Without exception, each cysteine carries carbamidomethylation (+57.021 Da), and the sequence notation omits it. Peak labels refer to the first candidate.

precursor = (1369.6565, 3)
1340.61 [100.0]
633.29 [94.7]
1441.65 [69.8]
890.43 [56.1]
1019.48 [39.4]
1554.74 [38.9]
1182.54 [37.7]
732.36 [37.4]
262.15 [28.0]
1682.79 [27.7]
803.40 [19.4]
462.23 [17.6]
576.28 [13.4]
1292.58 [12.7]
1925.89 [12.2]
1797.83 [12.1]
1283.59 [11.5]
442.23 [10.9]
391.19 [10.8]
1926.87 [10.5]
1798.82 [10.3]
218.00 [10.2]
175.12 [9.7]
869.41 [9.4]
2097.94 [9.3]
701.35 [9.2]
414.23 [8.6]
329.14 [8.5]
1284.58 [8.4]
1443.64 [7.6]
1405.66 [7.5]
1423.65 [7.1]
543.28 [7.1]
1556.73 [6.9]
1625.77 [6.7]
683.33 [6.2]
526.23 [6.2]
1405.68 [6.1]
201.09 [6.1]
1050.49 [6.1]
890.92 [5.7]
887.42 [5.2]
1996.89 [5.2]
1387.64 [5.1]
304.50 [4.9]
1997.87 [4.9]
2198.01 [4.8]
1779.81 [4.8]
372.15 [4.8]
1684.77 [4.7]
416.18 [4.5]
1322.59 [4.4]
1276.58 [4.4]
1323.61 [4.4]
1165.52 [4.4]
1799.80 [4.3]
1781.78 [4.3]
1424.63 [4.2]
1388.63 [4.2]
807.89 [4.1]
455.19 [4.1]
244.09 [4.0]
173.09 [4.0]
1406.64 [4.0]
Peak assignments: no assignments
Shortlist: no confident match
Observed mass: 4105.948 Da

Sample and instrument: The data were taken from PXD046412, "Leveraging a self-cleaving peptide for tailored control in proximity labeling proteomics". The sample was prepared from Homo sapiens. Conditions of this sample: material: cells; extract: streptavidin pull-down of biotinylated proteins. Digested with trypsin. The instrument in this experiment was Q Exactive HF. Expect fragment mass errors of up to 0.5 m/z.